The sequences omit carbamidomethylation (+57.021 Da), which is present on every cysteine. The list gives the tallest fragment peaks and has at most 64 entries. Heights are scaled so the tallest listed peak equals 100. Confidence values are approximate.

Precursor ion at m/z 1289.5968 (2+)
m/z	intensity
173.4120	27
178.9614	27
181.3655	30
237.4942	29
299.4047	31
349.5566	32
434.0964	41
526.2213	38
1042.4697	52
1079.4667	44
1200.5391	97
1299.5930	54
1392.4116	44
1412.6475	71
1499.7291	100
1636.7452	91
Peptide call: FFSSETTAAHSLVGTPYYMSPER
Probability: 60%
Other candidates: something else - 40%
Peak assignments: 1042.4697 is y8, 1200.5391 is y10 +GT, 1299.5930 is y11 +V, 1499.7291 is y13 +SL, 1079.4667 is b10

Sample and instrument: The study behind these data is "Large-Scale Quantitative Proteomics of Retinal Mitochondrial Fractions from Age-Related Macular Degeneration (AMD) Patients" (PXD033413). Sample source (organism): Homo sapiens. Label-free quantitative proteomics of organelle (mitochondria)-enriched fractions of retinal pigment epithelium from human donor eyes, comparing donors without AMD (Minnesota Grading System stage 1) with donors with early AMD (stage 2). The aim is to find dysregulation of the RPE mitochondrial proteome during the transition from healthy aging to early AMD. Sample details: material: retinal pigment epithelium, organelle-enriched fraction; clinical group: no AMD (Minnesota Grading System stage 1). Proteolysis: trypsin. Spectrometer: Orbitrap Fusion Lumos.